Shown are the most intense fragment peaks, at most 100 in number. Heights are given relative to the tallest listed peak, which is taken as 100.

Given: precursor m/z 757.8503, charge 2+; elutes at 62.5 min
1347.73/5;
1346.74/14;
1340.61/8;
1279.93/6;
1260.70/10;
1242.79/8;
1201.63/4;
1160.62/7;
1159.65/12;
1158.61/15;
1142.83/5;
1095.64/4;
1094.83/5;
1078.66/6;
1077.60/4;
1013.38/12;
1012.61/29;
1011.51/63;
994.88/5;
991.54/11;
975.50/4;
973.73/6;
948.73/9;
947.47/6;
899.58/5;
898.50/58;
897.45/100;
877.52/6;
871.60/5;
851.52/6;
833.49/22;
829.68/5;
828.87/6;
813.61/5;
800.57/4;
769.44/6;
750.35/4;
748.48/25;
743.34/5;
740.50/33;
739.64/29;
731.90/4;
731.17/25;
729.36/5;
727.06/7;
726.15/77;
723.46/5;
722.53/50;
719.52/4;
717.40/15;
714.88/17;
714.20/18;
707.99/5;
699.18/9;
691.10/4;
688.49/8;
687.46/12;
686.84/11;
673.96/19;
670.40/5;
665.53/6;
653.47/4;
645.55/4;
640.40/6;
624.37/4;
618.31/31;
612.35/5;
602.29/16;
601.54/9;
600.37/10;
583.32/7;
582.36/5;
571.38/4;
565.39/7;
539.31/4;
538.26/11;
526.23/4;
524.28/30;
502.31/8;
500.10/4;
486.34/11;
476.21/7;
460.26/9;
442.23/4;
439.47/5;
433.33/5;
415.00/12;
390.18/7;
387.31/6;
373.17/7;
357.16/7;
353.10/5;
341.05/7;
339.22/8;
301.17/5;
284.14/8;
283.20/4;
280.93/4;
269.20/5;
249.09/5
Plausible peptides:
- APSTFNPLYSM(ox)DR - confident, 99%
Mods: oxidation on M11; Formula: C66H99N17O22S; Bond coverage: 9 of 12; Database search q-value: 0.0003; Residues whose order the peaks leave open: S3-T4, P7-L8, M11-D12
Annotation: 524.28 y4 | 687.46 y5 | 897.45 y7 | 1011.51 y8 | 1158.61 y9 | 1346.74 y11 | 673.96 y11²⁺ | 722.53 y12²⁺ | 357.16 b4 | 618.31 b6 | 991.54 b9 | 1078.66 b10 | 1340.61 b12 | 670.40 y5-NH3 | 339.22 b4-H2O | 486.34 b5-H2O | 600.37 b6-H2O | 476.21 a5 | 898.50 y7+i | 1012.61 y8+i | 1159.65 y9+i | 1347.73 y11+i

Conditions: Protease used: trypsin. Tandem mass spectra were obtained by CID. Expect fragment mass errors of up to 0.5 m/z.